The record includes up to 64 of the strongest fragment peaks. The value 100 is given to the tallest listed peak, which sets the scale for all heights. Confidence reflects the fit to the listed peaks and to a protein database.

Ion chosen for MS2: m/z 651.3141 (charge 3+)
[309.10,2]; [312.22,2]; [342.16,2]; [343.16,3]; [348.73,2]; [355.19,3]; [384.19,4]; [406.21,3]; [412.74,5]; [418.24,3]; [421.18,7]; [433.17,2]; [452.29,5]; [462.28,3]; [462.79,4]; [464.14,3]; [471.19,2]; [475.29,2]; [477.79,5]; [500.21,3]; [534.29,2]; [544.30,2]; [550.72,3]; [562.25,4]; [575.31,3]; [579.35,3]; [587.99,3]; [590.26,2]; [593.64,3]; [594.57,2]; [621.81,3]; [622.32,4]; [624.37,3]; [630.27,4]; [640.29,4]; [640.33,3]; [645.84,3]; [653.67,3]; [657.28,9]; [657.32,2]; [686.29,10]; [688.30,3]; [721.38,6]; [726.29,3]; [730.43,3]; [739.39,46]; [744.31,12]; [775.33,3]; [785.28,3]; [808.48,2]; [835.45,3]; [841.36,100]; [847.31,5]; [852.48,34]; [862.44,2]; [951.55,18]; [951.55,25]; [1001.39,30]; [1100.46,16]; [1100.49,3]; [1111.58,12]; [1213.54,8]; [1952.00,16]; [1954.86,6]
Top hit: EVKPDAVIVC[Carbamidomethyl]PSWEWH
Assignment confidence: 0.99
Chemical formula: C90H130N22O25S | Mass error: -4.8 ppm | Explained intensity: 66% | Bond coverage: 9 of 15 | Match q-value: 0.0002 | Protein: Glycosyl hydrolase family 109 protein 1 (Amuc_0017, B2UL75) | Protein positions: 143-158 | Observed mass: 1950.920 Da | Order taken from the database: E1-A6, W15-H16
Fragment ions: 342.16 is y(2); 421.18 is y(6)++; 471.19 is y(3); 500.21 is internal-PSWE; 622.32 is b(6)-H2O; 640.33 is b(6); 657.28 is y(4); 686.29 is internal-PSWEW; 721.38 is b(7)-H2O; 726.29 is y(5)-H2O; 739.39 is b(7); 744.31 is y(5); 835.45 is b(8)-NH3; 841.36 is y(6); 852.48 is b(8); 951.55 is b(9); 1001.39 is y(7); 1100.46 is y(8); 1111.58 is b(10); 1213.54 is y(9)

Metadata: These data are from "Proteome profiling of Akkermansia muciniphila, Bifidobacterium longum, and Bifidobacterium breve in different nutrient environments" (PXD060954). Source species: Akkermansia muciniphila ATCC BAA-835. The sample: strain: ATCC BAA-835; treatment: monoculture; medium: BHI base medium; material: cell pellet; time: 24 h. Protein cleavage by trypsin. Acquired on timsTOF Pro.